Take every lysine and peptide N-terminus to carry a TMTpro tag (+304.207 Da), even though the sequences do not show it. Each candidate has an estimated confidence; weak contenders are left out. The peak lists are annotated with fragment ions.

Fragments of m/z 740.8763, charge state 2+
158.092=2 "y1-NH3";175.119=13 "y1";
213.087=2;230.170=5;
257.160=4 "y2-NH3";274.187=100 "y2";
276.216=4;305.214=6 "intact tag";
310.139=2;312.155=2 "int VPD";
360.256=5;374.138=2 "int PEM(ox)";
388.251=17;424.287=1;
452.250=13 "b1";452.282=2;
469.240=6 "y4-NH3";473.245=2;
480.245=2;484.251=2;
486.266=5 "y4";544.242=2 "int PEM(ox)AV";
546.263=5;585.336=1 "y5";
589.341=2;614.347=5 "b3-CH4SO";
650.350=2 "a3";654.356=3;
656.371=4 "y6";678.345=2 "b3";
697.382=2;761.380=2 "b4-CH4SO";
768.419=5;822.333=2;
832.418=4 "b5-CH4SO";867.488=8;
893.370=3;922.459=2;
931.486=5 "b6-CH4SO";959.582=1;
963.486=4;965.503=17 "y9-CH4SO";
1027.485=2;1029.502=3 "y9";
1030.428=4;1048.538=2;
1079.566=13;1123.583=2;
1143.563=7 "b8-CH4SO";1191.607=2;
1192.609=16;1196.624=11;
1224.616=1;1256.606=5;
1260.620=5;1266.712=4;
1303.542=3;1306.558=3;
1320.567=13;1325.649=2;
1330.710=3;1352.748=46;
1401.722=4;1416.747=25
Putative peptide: M(ox)PEM(ox)AVPDVR
Conf.: very strong
Mods: oxidation on M1 and oxidation on M4; Formula: C56[13C]7H106N14[15N]2O20S2; Cleavages seen: 7 of 9; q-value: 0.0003; Protein match: Periaxin (Prx, O55103); Protein positions: 622-631; Neutral mass: 1479.738 Da

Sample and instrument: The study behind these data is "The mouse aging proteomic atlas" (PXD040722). Organism of origin: Mus musculus. The sample: strain: C57BL/6J; genotype: wild type; mixed in run: ages 6, 15, 24 and 30 months. Digestion of the proteins employed trypsin. The mass spectrometer used for acquisition was Orbitrap Fusion Lumos.